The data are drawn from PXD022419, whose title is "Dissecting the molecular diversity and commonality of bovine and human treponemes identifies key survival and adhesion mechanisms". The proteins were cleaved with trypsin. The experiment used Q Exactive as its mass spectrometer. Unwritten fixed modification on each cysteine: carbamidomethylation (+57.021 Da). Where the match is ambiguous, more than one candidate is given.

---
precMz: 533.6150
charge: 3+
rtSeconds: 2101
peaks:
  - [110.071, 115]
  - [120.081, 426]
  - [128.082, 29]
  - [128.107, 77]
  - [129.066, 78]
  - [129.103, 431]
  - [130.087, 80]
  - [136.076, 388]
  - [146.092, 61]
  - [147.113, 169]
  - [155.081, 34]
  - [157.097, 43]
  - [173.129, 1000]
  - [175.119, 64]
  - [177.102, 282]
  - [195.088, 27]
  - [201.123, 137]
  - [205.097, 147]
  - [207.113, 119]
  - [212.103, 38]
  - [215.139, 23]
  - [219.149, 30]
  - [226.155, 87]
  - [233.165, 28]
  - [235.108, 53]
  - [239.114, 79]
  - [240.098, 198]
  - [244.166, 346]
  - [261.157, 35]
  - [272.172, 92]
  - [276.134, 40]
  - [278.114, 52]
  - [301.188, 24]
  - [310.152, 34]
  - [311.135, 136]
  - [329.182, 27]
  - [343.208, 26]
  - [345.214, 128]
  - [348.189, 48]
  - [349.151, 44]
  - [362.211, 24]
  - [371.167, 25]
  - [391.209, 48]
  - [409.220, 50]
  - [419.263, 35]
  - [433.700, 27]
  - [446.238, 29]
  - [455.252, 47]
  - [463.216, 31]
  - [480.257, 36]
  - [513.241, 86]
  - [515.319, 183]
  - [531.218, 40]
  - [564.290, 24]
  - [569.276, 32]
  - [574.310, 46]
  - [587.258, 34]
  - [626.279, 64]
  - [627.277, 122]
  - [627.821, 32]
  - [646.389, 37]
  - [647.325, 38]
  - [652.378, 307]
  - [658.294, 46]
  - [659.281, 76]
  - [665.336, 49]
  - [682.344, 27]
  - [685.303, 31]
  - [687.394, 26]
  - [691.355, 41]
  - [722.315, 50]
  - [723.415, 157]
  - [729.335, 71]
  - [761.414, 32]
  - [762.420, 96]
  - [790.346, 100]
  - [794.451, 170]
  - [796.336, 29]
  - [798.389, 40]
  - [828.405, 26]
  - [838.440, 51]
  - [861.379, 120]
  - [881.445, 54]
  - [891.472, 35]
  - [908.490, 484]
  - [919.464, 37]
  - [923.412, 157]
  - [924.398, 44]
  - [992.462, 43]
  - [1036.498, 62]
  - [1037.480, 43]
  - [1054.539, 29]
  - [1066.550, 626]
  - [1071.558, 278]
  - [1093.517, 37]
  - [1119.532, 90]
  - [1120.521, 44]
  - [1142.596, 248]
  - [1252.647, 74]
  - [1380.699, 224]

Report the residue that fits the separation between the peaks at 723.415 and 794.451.
The step is 71.036; alanine (A) has residue mass 71.037 and matches it.

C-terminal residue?
Lysine (K)

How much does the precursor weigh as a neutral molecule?
Multiplying (m/z − 1.00728) by 3 gives a neutral mass of 1597.823 Da.

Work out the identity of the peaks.
m/z 147.113: y1+ +K
m/z 244.166: y2+ +P
m/z 345.214: y3+ +T
m/z 515.319: y5+ +GI
m/z 652.378: y6+ +H
m/z 723.415: y7+ +A
m/z 362.211: y7++
m/z 794.451: y8+ +A
m/z 908.490: y9+ +N
m/z 1071.558: y10+ +Y
m/z 1142.596: y11+ +A
m/z 201.123: b2+ +SI
m/z 329.182: b3+ +Q
m/z 627.821: b12++
m/z 129.103: y1-H2O+
m/z 130.087: y1-NH3+
m/z 226.155: y2-H2O+
m/z 891.472: y9-NH3+
m/z 446.238: y9-NH3++
m/z 1054.539: y10-NH3+
m/z 1252.647: y12-H2O+
m/z 1380.699: y13-H2O+
m/z 173.129: a2+
m/z 301.188: a3+
m/z 195.088: internal HG
m/z 207.113: internal AY-CO
m/z 215.139: internal IT
m/z 235.108: internal AY
m/z 278.114: internal YN
m/z 349.151: internal AYN
m/z 409.220: internal HGIT
m/z 110.071: H immonium
m/z 136.076: Y immonium

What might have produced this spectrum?
SIQQAYNAAHGITPK - 0.99

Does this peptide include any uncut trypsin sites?
Zero.

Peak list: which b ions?
b2, b3 and b12.